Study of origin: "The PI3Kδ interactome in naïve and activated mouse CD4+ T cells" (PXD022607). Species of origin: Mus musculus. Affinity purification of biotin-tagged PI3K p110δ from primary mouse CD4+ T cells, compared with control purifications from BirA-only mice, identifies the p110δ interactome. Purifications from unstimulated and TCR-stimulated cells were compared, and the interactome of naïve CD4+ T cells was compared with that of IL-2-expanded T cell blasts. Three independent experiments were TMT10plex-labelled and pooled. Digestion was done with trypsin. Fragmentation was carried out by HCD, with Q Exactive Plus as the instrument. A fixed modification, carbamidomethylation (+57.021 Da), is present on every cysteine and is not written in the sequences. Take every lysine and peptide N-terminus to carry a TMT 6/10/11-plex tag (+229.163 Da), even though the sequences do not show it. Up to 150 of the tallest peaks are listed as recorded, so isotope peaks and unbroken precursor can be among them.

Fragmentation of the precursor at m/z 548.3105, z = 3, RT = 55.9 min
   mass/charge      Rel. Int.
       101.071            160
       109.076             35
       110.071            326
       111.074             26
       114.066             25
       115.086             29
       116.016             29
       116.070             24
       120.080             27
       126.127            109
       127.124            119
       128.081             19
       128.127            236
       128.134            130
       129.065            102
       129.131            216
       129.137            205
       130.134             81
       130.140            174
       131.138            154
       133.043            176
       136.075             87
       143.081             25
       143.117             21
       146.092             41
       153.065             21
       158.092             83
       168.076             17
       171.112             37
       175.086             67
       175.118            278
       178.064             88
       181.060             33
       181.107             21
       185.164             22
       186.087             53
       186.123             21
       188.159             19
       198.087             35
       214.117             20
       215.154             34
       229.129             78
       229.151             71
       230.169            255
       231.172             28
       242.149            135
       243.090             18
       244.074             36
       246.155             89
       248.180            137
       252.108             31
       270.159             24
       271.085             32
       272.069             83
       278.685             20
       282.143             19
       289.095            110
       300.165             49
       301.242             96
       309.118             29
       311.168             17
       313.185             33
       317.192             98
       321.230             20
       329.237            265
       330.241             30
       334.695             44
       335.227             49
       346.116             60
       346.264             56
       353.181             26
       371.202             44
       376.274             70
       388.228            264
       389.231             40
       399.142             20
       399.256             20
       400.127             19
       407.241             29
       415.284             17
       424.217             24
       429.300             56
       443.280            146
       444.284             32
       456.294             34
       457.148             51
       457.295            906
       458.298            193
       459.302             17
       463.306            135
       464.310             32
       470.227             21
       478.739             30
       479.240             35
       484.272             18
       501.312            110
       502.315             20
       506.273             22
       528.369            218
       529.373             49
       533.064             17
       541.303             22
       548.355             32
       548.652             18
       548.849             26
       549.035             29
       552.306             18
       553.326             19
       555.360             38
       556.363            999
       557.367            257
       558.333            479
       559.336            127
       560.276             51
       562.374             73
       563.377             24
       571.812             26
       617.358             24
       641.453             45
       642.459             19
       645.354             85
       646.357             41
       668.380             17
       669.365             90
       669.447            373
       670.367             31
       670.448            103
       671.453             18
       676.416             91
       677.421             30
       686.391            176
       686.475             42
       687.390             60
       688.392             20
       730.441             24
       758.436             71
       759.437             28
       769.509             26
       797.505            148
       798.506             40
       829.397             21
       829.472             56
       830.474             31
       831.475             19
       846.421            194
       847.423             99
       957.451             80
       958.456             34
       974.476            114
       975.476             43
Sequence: VQVIQCQGLAAAR 99%
Cleavages seen: 12 of 12 | Protein match: Synaptotagmin-like protein 1 (Sytl1, Q99N80) | Protein positions: 290-302 | Protein's organism: Mus musculus | Precursor neutral mass: 1641.910 Da
Marked peaks:
101.071 → Imm-Q
115.086 → internal-AA-CO
126.127 → tag reporter
127.124 → tag reporter
128.127 → tag reporter
128.134 → tag reporter
129.131 → tag reporter
129.137 → tag reporter
130.134 → tag reporter
130.140 → tag reporter
131.138 → tag reporter
133.043 → Imm-C(cam)
143.081 → internal-AA
143.117 → internal-GL-CO
158.092 → y1-NH3
171.112 → internal-GL
175.118 → y1
186.087 → internal-QG
214.117 → internal-AAA
229.129 → y2-NH3
230.169 → tag ion
231.172 → tag ion M+1
242.149 → internal-IQ
246.155 → y2
289.095 → internal-QC
300.165 → y3-NH3
301.242 → a1
313.185 → internal-GLAA
317.192 → y3
329.237 → b1
330.241 → b1 M+1
346.116 → internal-CQG
371.202 → y4-NH3
388.228 → y4
389.231 → y4 M+1
429.300 → a2
457.295 → b2
458.298 → b2 M+1
459.302 → b2 M+2
501.312 → y5
502.315 → y5 M+1
528.369 → a3
529.373 → a3 M+1
541.303 → y6-NH3
556.363 → b3
557.367 → b3 M+1
558.333 → y6
559.336 → y6 M+1
641.453 → a4
642.459 → a4 M+1
669.365 → y7-NH3
669.447 → b4
670.367 → y7-NH3 M+1
670.448 → b4 M+1
671.453 → b4 M+2
686.391 → y7
687.390 → y7 M+1
688.392 → y7 M+2
769.509 → a5
797.505 → b5
798.506 → b5 M+1
829.397 → y8-NH3
846.421 → y8
847.423 → y8 M+1
957.451 → y9-NH3
958.456 → y9-NH3 M+1
974.476 → y9
975.476 → y9 M+1